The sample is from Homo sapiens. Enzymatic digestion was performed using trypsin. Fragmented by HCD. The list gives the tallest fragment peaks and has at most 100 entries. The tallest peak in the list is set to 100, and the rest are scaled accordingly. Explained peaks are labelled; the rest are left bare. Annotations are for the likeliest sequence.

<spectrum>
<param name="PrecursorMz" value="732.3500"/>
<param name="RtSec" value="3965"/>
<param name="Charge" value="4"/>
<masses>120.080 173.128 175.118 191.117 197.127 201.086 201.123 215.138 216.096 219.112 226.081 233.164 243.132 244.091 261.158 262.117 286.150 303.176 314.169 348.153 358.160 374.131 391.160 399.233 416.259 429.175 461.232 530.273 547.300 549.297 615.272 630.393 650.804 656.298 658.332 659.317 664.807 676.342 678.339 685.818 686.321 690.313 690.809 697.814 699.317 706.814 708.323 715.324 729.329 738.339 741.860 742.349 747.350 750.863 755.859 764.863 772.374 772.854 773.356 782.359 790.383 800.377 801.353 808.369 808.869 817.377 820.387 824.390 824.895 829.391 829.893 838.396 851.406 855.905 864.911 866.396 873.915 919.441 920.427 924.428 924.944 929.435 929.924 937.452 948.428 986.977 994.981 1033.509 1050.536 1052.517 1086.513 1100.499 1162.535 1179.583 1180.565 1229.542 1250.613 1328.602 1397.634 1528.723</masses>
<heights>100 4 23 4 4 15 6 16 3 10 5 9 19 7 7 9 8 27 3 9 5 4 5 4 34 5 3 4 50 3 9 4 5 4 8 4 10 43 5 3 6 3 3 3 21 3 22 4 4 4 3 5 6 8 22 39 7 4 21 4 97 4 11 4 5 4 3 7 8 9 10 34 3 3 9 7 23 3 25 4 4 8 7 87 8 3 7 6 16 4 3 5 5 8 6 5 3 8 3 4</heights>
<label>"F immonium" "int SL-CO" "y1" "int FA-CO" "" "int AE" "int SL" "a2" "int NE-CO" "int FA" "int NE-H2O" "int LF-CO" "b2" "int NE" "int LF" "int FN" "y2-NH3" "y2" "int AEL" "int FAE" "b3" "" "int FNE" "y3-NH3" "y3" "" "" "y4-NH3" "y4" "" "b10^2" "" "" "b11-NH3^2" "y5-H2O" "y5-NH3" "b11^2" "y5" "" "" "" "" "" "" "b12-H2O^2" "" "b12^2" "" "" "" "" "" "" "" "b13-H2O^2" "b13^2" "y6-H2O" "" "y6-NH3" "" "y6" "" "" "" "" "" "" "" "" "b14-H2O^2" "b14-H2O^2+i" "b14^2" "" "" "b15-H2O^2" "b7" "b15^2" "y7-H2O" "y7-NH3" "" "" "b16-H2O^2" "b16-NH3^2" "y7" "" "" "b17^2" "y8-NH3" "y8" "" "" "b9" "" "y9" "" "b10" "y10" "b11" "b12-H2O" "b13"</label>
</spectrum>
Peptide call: LEDNKEHSFEVSLFAELFNEMLQR isolated at M+1 (probable)
Mods: none
Elemental formula: C130H197N33O42S
Matched intensity: 84%
Source protein: Cell division cycle and apoptosis regulator protein 1 (CCAR1, Q8IX12)
Observed mass: 2925.371 Da (M+1 peak)
Order taken from the database: L1-E2, N4-H7, S8-F9